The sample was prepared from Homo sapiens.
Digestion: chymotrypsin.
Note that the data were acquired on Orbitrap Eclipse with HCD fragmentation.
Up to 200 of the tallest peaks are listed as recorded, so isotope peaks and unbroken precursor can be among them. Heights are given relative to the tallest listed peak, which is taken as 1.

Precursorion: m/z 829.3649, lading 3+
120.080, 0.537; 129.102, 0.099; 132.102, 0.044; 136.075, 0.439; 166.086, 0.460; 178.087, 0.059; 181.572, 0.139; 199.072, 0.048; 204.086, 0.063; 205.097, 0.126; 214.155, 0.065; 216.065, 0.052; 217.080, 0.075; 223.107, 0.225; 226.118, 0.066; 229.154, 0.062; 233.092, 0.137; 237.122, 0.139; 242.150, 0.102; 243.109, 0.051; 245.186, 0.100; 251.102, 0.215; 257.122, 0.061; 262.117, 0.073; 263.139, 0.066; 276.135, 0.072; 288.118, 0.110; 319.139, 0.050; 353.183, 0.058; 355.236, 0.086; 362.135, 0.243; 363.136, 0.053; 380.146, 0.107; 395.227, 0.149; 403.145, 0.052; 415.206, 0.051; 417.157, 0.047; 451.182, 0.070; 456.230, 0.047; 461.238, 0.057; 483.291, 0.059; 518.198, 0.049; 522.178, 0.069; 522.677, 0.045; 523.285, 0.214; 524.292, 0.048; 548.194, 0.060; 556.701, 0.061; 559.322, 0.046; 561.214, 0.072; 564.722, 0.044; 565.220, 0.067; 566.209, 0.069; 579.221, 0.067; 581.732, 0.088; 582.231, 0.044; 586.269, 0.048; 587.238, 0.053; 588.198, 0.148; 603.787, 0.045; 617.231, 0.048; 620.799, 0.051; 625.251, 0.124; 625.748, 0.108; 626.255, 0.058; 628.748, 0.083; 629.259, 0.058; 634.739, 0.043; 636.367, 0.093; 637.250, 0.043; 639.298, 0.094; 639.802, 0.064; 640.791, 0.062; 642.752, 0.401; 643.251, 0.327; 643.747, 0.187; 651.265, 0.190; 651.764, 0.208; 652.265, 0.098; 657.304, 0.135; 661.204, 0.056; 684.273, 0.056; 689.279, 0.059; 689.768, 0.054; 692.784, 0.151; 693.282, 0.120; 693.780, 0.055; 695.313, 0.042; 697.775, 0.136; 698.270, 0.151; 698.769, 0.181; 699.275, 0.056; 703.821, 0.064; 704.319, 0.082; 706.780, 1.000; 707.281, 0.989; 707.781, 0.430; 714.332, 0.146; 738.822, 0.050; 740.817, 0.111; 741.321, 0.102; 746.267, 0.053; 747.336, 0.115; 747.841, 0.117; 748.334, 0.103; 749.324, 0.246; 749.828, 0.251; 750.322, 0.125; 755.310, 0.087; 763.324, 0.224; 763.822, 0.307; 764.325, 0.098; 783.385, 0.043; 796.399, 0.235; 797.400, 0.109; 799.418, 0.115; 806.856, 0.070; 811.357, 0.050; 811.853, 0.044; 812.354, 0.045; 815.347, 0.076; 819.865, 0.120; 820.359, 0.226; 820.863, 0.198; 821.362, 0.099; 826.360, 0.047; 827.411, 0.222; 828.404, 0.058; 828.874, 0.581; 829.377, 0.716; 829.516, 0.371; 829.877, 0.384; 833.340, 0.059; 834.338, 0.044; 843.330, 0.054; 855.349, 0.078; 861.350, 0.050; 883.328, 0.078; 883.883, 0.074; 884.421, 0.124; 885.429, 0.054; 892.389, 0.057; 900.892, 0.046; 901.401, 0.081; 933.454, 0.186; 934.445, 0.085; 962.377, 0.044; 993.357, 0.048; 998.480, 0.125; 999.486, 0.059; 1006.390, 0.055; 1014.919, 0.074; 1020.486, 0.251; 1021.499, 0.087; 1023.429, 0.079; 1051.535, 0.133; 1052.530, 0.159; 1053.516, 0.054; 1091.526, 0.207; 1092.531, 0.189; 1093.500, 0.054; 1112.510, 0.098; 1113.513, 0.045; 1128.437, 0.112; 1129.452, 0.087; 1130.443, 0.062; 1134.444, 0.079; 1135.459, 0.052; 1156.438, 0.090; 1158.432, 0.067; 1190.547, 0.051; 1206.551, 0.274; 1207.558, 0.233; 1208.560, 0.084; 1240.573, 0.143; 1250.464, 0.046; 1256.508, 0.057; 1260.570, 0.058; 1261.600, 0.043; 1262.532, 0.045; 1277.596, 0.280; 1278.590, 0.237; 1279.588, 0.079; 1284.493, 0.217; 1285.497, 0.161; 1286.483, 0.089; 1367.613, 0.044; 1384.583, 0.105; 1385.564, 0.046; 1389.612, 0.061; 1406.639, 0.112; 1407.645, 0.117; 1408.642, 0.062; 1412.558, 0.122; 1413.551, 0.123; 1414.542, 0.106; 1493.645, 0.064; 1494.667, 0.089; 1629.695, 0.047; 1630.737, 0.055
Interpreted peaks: 120.080 F immonium, 166.086 y1, 237.122 y2, 276.135 y3-18, 415.206 b4, 586.269 b7, 620.799 b14^2, 639.298 b8-18, 640.791 b15-17^2, 657.304 b8, 714.332 b9, 749.828 b17^2, 799.418 a10, 806.856 b18-17^2, 815.347 b18^2, 827.411 b10, 884.421 b11, 885.429 b11 13C, 892.389 b21-17^2, 900.892 b21^2, 901.401 b21^2 13C, 998.480 b12, 999.486 b12 13C, 1014.919 b23-17^2, 1023.429 b23^2, 1112.510 b13, 1113.513 b13 13C, 1240.573 b14, 1367.613 b16-17, 1629.695 b18
Hits: {"GNSRGGGAGLGNNQGSNMGGGMNFGAF": "90%"}
Mods: none | Elemental formula: C99H152N36O36S2 | Precursor error: +4.7 ppm | Explained intensity: 14% | Cleavages seen: 15 of 26 | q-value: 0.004 | Protein: TAR DNA-binding protein 43 (TARDBP, Q13148) | Species: Homo sapiens | Observed mass: 2485.073 Da